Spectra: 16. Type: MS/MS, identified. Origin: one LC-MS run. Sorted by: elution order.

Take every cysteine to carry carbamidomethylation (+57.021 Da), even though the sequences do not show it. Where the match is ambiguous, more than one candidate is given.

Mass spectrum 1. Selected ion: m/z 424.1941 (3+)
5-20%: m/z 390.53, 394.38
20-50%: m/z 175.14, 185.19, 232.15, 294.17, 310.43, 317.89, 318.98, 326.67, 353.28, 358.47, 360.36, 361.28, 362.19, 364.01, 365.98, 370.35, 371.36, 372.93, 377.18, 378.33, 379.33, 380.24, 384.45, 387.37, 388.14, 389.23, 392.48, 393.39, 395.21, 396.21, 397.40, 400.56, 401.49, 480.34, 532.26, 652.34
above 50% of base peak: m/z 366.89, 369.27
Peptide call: RHENDSYHGR
Confidence in the match: confident, 99%
Next best: none
Intensity explained: 27%
From protein: RRM domain-containing protein (TCDM_05498, V5BN95)
Precursor neutral mass: 1269.560 Da
Order not shown by the fragments: R1-H2, E3-D5
Marked peaks: 369.27 y3, 532.26 y4, 326.67 b5(2+) or y8(3+), 395.21 a3, 232.15 y2, 185.19 y3(2+), 294.17 b2, 310.43 y5(2+), 652.34 b5, 175.14 y1

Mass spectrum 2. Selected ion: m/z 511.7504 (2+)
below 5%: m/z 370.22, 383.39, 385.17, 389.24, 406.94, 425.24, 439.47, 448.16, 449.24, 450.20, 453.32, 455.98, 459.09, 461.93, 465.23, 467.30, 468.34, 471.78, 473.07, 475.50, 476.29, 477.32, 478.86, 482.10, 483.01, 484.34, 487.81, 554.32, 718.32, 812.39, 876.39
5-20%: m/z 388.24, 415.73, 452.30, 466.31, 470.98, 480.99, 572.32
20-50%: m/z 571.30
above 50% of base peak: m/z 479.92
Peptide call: RVEADM[Oxidation]GTK
Confidence in the match: confident, 99%
Next best: none
Intensity explained: 30%
From protein: pyruvate, phosphate dikinase (TCDM_00696, V5BBD4)
Precursor neutral mass: 1021.486 Da
Order not shown by the fragments: R1-E3, A4-D5
Marked peaks: 571.30 b5, 452.30 y4, 388.24 b7(2+), 572.32 b5 M+1, 453.32 y4 M+1, 385.17 b3, 876.39 b8, 718.32 b6

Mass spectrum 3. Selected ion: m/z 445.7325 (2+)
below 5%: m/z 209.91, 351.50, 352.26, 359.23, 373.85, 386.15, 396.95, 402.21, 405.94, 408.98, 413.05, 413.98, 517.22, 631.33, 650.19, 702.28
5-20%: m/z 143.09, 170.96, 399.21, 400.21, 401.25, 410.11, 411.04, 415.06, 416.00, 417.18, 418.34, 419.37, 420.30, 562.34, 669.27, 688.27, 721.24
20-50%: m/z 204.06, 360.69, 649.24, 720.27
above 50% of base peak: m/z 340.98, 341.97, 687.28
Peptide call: GLASDKDGK
Confidence in the match: confident, 99%
Next best: none
Intensity explained: 48%
Precursor neutral mass: 889.450 Da
Order not shown by the fragments: D5-D7, G8-K9
Marked peaks: 687.28 b7, 204.06 y2, 360.69 y7(2+), 720.27 y7, 649.24 y6, 688.27 b7 M+1, 721.24 y7 M+1, 143.09 a2, 170.96 b2, 417.18 y8(2+), 562.34 y5, 669.27 b7-H2O, 650.19 y6 M+1, 702.28 y7-H2O, 631.33 y6-H2O

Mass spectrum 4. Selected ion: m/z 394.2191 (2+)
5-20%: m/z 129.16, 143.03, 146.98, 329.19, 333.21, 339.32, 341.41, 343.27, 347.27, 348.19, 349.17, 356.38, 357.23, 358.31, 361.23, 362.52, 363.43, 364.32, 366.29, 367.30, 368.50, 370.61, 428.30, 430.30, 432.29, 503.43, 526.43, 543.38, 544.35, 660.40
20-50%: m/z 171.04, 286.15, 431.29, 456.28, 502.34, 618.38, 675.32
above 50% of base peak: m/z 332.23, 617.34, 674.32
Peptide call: LGDAVGQK
Confidence in the match: confident, 99%
Next best: none
Intensity explained: 72%
From protein: 60S ribosomal protein L7a (TCDM_01690, V5DPU1)
Precursor neutral mass: 786.424 Da
Order not shown by the fragments: G6-K8
Marked peaks: 674.32 y7, 617.34 y6, 332.23 y3, 431.29 y4, 502.34 y5, 618.38 y6 M+1, 675.32 y7 M+1, 456.28 b5, 171.04 b2, 286.15 b3, 428.30 a5, 357.23 b4, 129.16 y1-H2O, 432.29 y4 M+1, 503.43 y5 M+1, 143.03 a2, 339.32 b4-H2O

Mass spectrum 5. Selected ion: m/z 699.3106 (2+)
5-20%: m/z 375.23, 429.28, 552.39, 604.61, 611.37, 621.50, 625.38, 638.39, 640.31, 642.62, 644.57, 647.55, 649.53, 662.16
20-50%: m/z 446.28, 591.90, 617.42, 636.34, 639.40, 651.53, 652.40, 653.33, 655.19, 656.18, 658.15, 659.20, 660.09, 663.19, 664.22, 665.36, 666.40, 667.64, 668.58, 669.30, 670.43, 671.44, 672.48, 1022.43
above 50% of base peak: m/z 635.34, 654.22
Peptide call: NTCTSM[Oxidation]QIAEAR
Confidence in the match: probable, 90%
Next best: none
Intensity explained: 14%
From protein: Uncharacterized protein (TCDM_04041, V5B266)
Precursor neutral mass: 1396.607 Da
Order not shown by the fragments: T4-I8, E10-R12
Marked peaks: 591.90 y10(2+), 446.28 y4, 1022.43 y9, 669.30 y6-H2O, 429.28 y4-NH3, 642.62 y11(2+), 375.23 y3

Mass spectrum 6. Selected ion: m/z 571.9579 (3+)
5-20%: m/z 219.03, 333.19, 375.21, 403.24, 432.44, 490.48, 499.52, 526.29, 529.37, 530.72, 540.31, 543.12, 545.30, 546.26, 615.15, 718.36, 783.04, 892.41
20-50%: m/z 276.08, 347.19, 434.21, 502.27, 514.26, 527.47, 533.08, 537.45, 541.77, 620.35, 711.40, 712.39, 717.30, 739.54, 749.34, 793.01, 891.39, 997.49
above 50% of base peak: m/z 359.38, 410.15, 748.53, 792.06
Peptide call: MSGPIHTVSSPSVTSAR
Confidence in the match: confident, 99%
Next best: none
Intensity explained: 57%
From protein: Pre-mRNA-processing factor 19 (TCDM_08984, V5AR37)
Precursor neutral mass: 1712.852 Da
Order not shown by the fragments: P4-I5, H6-V8, S12-V13, S15-R17
Marked peaks: 792.06 y16(2+), 748.53 y15(2+), 359.38 y7(2+), 410.15 y12(3+), 717.30 y7, 434.21 y4, 997.49 b10, 620.35 y6, 739.54 y15-H2O(2+), 276.08 b3, 891.39 y9, 219.03 b2, 783.04 y16-H2O(2+), 718.36 y7 M+1, 615.15 y12(2+), 499.52 b10(2+) or y15(3+), 333.19 y3

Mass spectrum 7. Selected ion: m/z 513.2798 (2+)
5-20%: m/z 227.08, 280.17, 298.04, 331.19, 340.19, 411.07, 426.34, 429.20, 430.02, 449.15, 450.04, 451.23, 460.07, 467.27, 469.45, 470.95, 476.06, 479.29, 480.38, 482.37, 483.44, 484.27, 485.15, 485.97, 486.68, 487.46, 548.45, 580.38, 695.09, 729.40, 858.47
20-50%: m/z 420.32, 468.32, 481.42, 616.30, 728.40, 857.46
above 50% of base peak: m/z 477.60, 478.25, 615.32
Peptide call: APELHFGVR
Confidence in the match: confident, 99%
Next best: none
Intensity explained: 59%
From protein: Protein kinase (TCDM_05476, V5BIQ0)
Precursor neutral mass: 1024.545 Da
Order not shown by the fragments: G7-R9
Marked peaks: 478.25 y4, 477.60 y8(2+), 615.32 y5, 728.40 y6, 420.32 y7-H2O(2+), 857.46 y7, 616.30 y5 M+1, 331.19 y3, 479.29 y4 M+1, 729.40 y6 M+1, 298.04 b3, 858.47 y7 M+1, 280.17 b3-H2O, 429.20 y7(2+), 411.07 b4

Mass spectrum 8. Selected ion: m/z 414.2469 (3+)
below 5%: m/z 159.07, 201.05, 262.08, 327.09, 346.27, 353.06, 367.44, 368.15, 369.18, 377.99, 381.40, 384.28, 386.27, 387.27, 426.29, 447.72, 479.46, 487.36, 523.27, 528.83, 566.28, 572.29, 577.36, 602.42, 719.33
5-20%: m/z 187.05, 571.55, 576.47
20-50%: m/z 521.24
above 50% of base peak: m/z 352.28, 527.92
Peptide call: VSPAVLEEIKR
Confidence in the match: probable, 90%
Next best: none
Intensity explained: 76%
From protein: Exon junction complex core component (Mago, Q5EFD2)
Precursor neutral mass: 1239.719 Da
Order not shown by the fragments: A4-R11
Marked peaks: 527.92 y9(2+), 352.28 y9(3+), 571.55 y10(2+), 187.05 b2, 479.46 y8(2+), 159.07 a2, 381.40 y10(3+)

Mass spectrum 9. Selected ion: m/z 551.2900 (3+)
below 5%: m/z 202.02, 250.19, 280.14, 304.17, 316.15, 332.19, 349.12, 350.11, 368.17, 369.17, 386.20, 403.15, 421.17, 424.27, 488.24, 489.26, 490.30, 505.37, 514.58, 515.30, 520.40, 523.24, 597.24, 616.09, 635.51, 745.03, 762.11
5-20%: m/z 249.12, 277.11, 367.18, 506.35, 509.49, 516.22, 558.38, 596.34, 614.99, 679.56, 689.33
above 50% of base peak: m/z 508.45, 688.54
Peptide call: YLFLPHDAVPNTHK
Confidence in the match: confident, 99%
Next best: none
Intensity explained: 47%
Precursor neutral mass: 1650.848 Da
Order not shown by the fragments: Y1-L2, P5-V9, P10-K14
Marked peaks: 688.54 y12(2+), 558.38 y10(2+), 249.12 a2, 367.18 y3-H2O, 614.99 y11(2+), 596.34 y5, 277.11 b2, 424.27 b3, 597.24 y5 M+1

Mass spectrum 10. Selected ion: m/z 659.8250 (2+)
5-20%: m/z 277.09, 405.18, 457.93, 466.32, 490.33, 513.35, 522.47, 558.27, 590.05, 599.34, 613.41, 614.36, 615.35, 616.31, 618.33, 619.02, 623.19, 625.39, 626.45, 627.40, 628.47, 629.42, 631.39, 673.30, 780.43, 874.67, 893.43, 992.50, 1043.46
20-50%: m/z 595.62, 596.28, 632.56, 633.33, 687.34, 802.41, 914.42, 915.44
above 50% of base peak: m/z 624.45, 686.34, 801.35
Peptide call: AGFELDGYYRK
Confidence in the match: confident, 99%
Next best: none
Intensity explained: 57%
From protein: RRM domain-containing protein (TCDM_04393, V5BL51)
Precursor neutral mass: 1317.635 Da
Order not shown by the fragments: G2-F3, Y9-K11
Marked peaks: 686.34 y5, 624.45 y10(2+), 801.35 y6, 914.42 y7, 687.34 y5 M+1, 802.41 y6 M+1, 915.44 y7 M+1, 615.35 b6-H2O or y10-H2O(2+), 629.42 y4, 466.32 y3, 522.47 y8(2+), 1043.46 y8, 405.18 b4, 457.93 y7(2+), 490.33 a5

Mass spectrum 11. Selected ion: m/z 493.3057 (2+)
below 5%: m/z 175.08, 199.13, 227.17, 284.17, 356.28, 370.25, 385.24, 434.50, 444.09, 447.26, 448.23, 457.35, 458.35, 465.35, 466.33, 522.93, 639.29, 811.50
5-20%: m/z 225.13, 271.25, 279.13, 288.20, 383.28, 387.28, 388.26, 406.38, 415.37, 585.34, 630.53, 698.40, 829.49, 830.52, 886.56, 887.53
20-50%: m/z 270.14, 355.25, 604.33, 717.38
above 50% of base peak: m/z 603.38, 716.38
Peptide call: VGLLDTVIR
Confidence in the match: confident, 99%
Next best: none
Intensity explained: 78%
From protein: Uncharacterized protein (TCDM_02414, V5BWG3)
Precursor neutral mass: 984.597 Da
Order not shown by the fragments: D5-T6
Marked peaks: 603.38 y5, 716.38 y6, 270.14 b3, 604.33 y5 M+1, 717.38 y6 M+1, 355.25 a4, 415.37 y7(2+), 886.56 y8, 383.28 b4, 829.49 y7, 698.40 b7, 387.28 y3, 585.34 y5-H2O, 288.20 y2, 887.53 y8 M+1, 830.52 y7 M+1, 175.08 y1, 370.25 y3-NH3

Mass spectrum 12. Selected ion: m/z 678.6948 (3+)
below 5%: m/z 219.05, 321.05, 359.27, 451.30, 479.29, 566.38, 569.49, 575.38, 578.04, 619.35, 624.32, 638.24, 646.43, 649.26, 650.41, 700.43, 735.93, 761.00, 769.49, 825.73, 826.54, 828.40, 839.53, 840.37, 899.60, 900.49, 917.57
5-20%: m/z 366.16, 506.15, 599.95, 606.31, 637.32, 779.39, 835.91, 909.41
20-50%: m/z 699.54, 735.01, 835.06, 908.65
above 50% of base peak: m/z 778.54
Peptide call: AFFLSAGEPVDVFIHEKK
Confidence in the match: probable, 90%
Next best: none
Intensity explained: 78%
Precursor neutral mass: 2033.063 Da
Order not shown by the fragments: A1-F2, G7-K18
Marked peaks: 778.54 y14(2+), 699.54 y12(2+), 908.65 y16(2+), 835.06 y15(2+), 735.01 y13(2+), 606.31 y10(2+) or y16(3+), 366.16 b3, 599.95 y16-H2O(3+), 637.32 b6, 619.35 b6-H2O, 566.38 b5, 479.29 b4, 638.24 b6 M+1, 219.05 b2

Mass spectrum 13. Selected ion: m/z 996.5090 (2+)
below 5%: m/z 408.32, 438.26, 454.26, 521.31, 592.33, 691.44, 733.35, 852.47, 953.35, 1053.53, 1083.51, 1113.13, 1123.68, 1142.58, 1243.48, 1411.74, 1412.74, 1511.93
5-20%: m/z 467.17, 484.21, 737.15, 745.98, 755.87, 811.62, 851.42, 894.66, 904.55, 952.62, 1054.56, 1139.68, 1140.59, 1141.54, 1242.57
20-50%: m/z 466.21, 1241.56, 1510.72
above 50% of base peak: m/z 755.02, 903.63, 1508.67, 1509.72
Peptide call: ADPSIPGLTSTTCVALNFK
Confidence in the match: confident, 99%
Next best: none
Intensity explained: 76%
Precursor neutral mass: 1991.003 Da
Order not shown by the fragments: A1-D2, P3-S4, G7-L8, N17-K19
Marked peaks: 1508.67 y14, 755.02 y14(2+), 1509.72 y14 M+1, 903.63 y17(2+), 466.21 b5-H2O, 1241.56 y11, 484.21 b5, 1140.59 y10, 811.62 y15(2+), 1242.57 y11 M+1, 851.42 y7, 745.98 y14-H2O(2+), 852.47 b9, 1053.53 y9, 592.33 y5, 521.31 y4, 1411.74 y13, 691.44 y6, 408.32 y3, 1412.74 y13 M+1, 733.35 b8-H2O

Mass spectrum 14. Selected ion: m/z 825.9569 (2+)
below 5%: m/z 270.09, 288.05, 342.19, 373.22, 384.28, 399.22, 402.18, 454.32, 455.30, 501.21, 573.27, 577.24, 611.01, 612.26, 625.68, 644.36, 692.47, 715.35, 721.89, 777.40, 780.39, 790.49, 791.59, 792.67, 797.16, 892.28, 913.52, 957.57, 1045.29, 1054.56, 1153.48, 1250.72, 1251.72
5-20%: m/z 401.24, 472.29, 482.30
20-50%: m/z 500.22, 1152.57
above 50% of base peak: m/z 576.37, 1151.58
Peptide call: ATDLVPPEIAALGVER
Confidence in the match: confident, 99%
Next best: none
Intensity explained: 87%
From protein: Spliceosome-associated protein (TCDM_08475, V5B7R6)
Precursor neutral mass: 1649.899 Da
Order not shown by the fragments: T2-D3, P7-I9, L12-R16
Marked peaks: 1151.58 y11, 576.37 y11(2+), 1152.57 y11 M+1, 500.22 b5, 482.30 b5-H2O, 401.24 b4, 472.29 a5, 1054.56 y10, 715.35 y7, 1250.72 y12, 501.21 b5 M+1, 790.49 y15(2+), 288.05 b3, 1251.72 y12 M+1, 644.36 y6, 573.27 y5, 402.18 b4 M+1

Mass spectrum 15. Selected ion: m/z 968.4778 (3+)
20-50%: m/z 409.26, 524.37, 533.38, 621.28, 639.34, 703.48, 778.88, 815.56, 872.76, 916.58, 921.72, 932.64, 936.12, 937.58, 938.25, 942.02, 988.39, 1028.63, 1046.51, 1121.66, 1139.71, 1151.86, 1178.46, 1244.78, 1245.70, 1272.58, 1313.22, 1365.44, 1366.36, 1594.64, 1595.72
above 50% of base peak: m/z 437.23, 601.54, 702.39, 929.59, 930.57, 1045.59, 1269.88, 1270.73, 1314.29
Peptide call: GGGNATQASMLSNEELANIETLTNAQLR
Confidence in the match: probable, 90%
Next best: none
Intensity explained: 34%
From protein: Proteasome regulatory ATPase subunit 2 (TCDM_02541, V5B5X6)
Precursor neutral mass: 2902.412 Da
Order not shown by the fragments: G1-L11, S12-A17, N18-I19, N24-A25, Q26-L27
Marked peaks: 1045.59 y9, 702.39 y6, 601.54 y5, 916.58 y8, 1365.44 b27(2+), 1046.51 y9 M+1, 639.34 b8-H2O, 1272.58 y11, 1244.78 b25(2+), 815.56 y7, 703.48 y6 M+1, 988.39 b11, 1151.86 b23(2+), 1028.63 y9-NH3

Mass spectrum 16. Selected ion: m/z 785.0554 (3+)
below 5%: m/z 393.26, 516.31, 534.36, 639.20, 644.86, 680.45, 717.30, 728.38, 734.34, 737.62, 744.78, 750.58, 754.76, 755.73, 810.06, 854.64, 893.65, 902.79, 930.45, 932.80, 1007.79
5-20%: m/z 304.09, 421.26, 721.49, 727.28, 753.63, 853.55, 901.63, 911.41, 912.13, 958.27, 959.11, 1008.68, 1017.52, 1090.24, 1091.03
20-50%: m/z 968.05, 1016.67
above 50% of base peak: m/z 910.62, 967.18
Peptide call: SSFVINSLFDSFVQSYTFHK
Confidence in the match: probable, 90%
Next best: none
Intensity explained: 63%
From protein: Aminoglycoside phosphotransferase domain-containing protein (TCDM_08893, V5BFW1)
Precursor neutral mass: 2352.144 Da
Order not shown by the fragments: F9-K20
Marked peaks: 967.18 y16(2+), 910.62 y15(2+) or y7, 1016.67 y17(2+), 727.28 y18(3+), 853.55 y14(2+), 1090.24 y18(2+), 753.63 y12(2+), 421.26 b4, 304.09 b3-H2O, 810.06 y13(2+), 516.31 b5-H2O, 534.36 b5, 717.30 b7-H2O

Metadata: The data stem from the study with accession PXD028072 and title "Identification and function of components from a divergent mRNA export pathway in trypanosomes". The sample material stems from Trypanosoma cruzi Dm28c. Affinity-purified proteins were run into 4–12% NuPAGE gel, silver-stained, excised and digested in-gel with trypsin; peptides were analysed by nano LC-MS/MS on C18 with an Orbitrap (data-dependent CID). For digestion, trypsin was used. Measured on LTQ Orbitrap XL ETD. Fragment tolerance: 0.5 m/z.